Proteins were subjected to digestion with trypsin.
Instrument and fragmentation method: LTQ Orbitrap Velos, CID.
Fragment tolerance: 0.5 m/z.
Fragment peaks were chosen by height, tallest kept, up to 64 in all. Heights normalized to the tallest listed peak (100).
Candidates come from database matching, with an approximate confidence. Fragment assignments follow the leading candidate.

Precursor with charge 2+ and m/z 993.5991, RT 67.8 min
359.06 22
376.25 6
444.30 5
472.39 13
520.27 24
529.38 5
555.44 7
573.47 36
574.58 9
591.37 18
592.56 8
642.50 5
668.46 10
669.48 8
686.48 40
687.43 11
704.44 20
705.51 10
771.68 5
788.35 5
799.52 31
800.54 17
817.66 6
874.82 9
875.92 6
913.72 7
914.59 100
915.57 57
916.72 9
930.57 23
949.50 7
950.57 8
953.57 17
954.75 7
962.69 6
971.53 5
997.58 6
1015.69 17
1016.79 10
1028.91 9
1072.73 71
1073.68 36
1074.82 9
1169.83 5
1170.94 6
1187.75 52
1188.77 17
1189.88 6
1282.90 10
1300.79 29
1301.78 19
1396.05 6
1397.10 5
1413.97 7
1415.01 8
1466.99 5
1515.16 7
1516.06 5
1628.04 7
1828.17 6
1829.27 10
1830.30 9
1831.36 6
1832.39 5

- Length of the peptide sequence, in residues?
  15 residues in total.

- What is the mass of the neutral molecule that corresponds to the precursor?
  1985.184 Da. Working: subtract the proton mass 1.00728 from the m/z, then multiply by 2.

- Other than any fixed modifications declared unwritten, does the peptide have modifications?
  Yes. Mods: a TMT 6/10/11-plex tag on the N-terminus and a TMT 6/10/11-plex tag on K15.

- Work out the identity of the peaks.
  - y1, 376.25
- y3, 520.27
- y4, 591.37
- y5, 704.44
- y6, 817.66
- y8, 971.53
- y9, 1072.73
- y10, 1187.75
- y11, 1300.79
- y12, 1413.97
- y14, 1628.04
- b2, 472.39
- b3, 573.47
- b4, 686.48
- b5, 799.52
- b6, 914.59
- b7, 1015.69
- b12, 1466.99
- y8-H2O, 953.57
- b3-H2O, 555.44
- b4-H2O, 668.46
- b7-H2O, 997.58
- a2, 444.30
- a5, 771.68
- b10 or y11-H2O, 1282.90
- b3 M+1, 574.58
- y4 M+1, 592.56
- y5 M+1, 705.51
- b6 M+1, 915.57
- y8-H2O M+1, 954.75
- b7 M+1, 1016.79
- y9 M+1, 1073.68
- y10 M+1, 1188.77
- y11 M+1, 1301.78

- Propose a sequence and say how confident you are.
  1. [TMT6plex]-ELTLIDTPGILAGSK[TMT6plex] 99%

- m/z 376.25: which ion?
  The peak at m/z 376.25 is the ion y1, which here means the last residue (K), charge 1+.

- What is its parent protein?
  Calmodulin (PECAL_3P25320, A0A8J2SQM5), residues 143 to 157.

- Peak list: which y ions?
  y1, y3, y4, y5, y6, y8, y9, y10, y11, y12 and y14.

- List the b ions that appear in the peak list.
  b2, b3, b4, b5, b6, b7 and b12.